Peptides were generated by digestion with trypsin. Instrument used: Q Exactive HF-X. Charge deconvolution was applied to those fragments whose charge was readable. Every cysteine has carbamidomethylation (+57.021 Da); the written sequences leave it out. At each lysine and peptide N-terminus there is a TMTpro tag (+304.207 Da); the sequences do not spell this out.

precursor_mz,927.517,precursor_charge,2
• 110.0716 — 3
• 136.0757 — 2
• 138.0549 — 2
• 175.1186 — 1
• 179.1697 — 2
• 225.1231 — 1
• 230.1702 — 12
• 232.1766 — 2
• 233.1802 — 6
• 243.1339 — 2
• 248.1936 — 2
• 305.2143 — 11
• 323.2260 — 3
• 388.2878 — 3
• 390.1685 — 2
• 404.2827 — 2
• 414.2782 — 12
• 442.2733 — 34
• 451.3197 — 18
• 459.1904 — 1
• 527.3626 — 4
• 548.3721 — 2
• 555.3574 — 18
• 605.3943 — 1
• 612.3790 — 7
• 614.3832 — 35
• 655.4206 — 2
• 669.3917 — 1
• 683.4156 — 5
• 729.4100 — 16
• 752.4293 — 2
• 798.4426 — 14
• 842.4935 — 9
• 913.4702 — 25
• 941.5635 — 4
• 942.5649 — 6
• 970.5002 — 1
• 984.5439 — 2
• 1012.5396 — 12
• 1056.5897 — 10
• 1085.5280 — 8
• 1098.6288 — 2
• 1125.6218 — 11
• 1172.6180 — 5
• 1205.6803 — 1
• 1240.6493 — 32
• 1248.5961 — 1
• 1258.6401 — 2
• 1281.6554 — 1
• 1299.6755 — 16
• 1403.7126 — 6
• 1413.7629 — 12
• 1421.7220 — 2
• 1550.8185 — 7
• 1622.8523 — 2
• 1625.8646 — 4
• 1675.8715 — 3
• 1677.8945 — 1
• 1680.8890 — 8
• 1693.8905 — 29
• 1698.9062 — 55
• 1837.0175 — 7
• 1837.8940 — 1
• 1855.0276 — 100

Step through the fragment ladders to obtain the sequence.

Converting the precursor at m/z 927.517 (2+) to neutral mass gives 1853.019 Da.

Stepping through the y ions from the C-terminus, beginning from water plus a proton (19.018):
y1 451.3197: +432.3019 = K(+304.21)
y2 614.3832: +163.0635 = Y
y3 729.4100: +115.0268 = D
y4 842.4935: +113.0835 = L/I
y5 941.5635: +99.0700 = V
y6 1056.5897: +115.0262 = D
y(n) 1299.6755: +243.0858 = perhaps D + Q, or E + N, or G + W (order unknown)
The whole peptide (MH+) lies 554.35 above the last y ion, matching perhaps H + L/I, after taking off the terminal +304.21 (order unknown)

Here is the b series, read from the N-terminus and starting from a proton (1.007):
b1 442.2733: +441.2660 = H with the terminal +304.21
b2 555.3574: +113.0841 = L/I
b3 612.3790: +57.0216 = G
b4 683.4156: +71.0366 = A
b5 798.4426: +115.0270 = D
b6 913.4702: +115.0276 = D
b7 1012.5396: +99.0694 = V
b8 1125.6218: +113.0822 = L/I
b9 1240.6493: +115.0275 = D
b10 1403.7126: +163.0633 = Y
Remaining mass between the last b ion and MH+ - H2O: 432.30 = K(+304.21)

HLGADDVIDYK matches; calculated mass 1853.018 Da. These steps cannot tell L from I.

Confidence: 99%
Peak labels: immonium H = 110.0716, immonium Y = 136.0757, cleaved tag = 305.2143, a1 = 414.2782, b1 = 442.2733, y1 = 451.3197, a2 = 527.3626, b2 = 555.3574, b3 = 612.3790, y2 = 614.3832, a4 = 655.4206, b4 = 683.4156, y3 = 729.4100, b5 = 798.4426, y4 = 842.4935, b6 = 913.4702, y5 = 941.5635, a7 = 984.5439, b7 = 1012.5396, y6 = 1056.5897, b8 = 1125.6218, b9 = 1240.6493, y9-H2O = 1281.6554, y9 = 1299.6755, b10 = 1403.7126